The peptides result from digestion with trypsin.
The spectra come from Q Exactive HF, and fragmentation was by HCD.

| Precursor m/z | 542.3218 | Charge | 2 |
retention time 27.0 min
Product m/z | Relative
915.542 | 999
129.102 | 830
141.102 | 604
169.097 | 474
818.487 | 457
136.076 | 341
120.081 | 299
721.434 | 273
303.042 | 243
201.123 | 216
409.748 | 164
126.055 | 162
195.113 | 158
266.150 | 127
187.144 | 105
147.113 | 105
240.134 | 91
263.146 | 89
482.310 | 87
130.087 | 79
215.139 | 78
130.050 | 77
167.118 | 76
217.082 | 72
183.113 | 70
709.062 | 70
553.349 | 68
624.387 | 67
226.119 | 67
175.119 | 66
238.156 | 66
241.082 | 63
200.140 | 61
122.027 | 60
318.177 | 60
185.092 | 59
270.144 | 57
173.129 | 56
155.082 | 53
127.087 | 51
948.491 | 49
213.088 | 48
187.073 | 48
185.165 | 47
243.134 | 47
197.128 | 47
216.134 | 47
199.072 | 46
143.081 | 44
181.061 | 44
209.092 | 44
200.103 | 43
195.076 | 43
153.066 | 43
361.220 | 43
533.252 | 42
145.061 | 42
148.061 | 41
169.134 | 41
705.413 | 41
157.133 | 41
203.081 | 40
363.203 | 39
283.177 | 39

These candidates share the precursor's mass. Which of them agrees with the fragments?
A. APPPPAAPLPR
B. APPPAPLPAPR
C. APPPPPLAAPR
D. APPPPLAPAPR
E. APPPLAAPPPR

Answer: A (APPPPAAPLPR). Ion types: b and y; matched: 12 for A, 10 for B, 10 for C, 10 for D and 9 for E.

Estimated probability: 99%
Ions assigned: 141.10 -> a2; 143.08 -> internal AA; 167.12 -> internal PP-CO; 169.10 -> b2; 175.12 -> y1; 195.11 -> internal PP; 238.16 -> a3; 240.13 -> internal PAA; 266.15 -> b3; 361.22 -> y7^2; 363.20 -> b4; 409.75 -> y8^2; 482.31 -> y4; 553.35 -> y5; 624.39 -> y6; 721.43 -> y7; 818.49 -> y8; 915.54 -> y9